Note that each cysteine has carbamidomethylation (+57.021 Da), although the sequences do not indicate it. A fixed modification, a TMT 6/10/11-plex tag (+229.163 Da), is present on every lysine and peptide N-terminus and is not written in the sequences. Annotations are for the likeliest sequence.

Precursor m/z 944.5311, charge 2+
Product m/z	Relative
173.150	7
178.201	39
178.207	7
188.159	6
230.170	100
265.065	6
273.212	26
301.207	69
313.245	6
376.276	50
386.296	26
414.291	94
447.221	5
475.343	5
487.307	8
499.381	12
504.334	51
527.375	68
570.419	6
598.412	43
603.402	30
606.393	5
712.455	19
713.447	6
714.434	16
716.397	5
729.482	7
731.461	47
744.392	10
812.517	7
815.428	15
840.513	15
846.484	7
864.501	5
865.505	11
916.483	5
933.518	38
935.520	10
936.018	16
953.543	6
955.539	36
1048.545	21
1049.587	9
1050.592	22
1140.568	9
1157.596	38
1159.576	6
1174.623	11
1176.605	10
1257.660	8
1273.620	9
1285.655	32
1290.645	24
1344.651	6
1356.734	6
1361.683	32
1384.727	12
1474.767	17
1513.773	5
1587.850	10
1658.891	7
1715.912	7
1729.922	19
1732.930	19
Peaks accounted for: 376.276 y1 +K, 504.334 y2 +Q, 603.402 y3 +V, 731.461 y4 +Q, 846.484 y5 +D, 933.518 y6 +S, 1048.545 y7 +D, 1176.605 y8 +Q, 1290.645 y9 +N, 1361.683 y10 +A, 1474.767 y11 +L, 1587.850 y12 +L, 301.207 b1 +A, 414.291 b2 +L, 527.375 b3 +L, 598.412 b4 +A, 712.455 b5 +N, 840.513 b6 +Q, 955.539 b7 +D, 1157.596 b9 +SD, 1285.655 b10 +Q, 1384.727 b11 +V, 487.307 y2-NH3, 713.447 y4-H2O, 714.434 y4-NH3, 1159.576 y8-NH3, 1273.620 y9-NH3, 1344.651 y10-NH3, 1140.568 b9-NH3, 273.212 a1, 386.296 a2, 499.381 a3, 570.419 a4, 812.517 a6, 1257.660 a10, 1356.734 a11, 935.520 precursor-H2O 2+, 936.018 precursor-NH3 2+, 230.170 tag ion
Rank 1: ALLANQDSDQVQK, 99%
Modifications: only the fixed ones | Molecular formula: C75[13C]8H140N20[15N]2O27 | Theoretical neutral mass: 1887.0467 Da | Bond coverage: 12 of 12 | Protein match: Serine--tRNA ligase, mitochondrial (Sars2, Q9JJL8) | Residues: 119-131 | Protein's organism: Mus musculus | Precursor neutral mass: 1887.048 Da | Order not fixed by the main ion series: none

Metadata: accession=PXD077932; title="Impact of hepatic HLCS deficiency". Source organism: Mus musculus. The sample: run type: fraction series; material: liver; genotype: Hlcs floxed; time: 24 h fasted; tmt mix: eGFP-injected control and iCre-injected Hlcs liver knockout; fraction: 5. Cleavage enzyme: trypsin. Instrument: Orbitrap Fusion Lumos; fragmentation: HCD.